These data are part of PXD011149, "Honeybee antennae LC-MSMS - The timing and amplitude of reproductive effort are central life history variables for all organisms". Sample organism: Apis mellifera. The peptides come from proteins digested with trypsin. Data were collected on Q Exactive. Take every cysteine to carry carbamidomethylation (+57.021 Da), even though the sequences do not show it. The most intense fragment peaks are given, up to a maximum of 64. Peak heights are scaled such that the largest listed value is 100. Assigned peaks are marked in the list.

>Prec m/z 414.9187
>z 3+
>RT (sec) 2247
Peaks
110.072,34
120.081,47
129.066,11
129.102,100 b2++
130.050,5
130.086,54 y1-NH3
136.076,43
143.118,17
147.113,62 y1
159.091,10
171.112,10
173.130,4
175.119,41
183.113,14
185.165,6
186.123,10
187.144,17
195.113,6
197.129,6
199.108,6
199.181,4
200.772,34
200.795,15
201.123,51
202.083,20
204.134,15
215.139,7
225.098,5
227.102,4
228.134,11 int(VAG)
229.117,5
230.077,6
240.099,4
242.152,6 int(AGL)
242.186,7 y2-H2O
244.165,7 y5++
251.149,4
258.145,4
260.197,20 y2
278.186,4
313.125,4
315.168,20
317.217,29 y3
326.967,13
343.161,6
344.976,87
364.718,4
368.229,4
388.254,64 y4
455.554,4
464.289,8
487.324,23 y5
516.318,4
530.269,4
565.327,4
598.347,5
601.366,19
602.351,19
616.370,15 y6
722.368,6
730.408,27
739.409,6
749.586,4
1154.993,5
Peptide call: KKLEQEVAGLK
Probability: 99%
Elemental formula: C55H99N15O17
Explained intensity: 35%
Bond coverage: 7 of 10
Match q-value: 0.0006
Protein match: Myosin heavy chain, muscle isoform X13 (LOC409843, A0A7M7IMM0)
Protein positions: 945-955
Protein's organism: Apis mellifera
Observed mass: 1241.734 Da
Stretches of unproven order: L3-Q5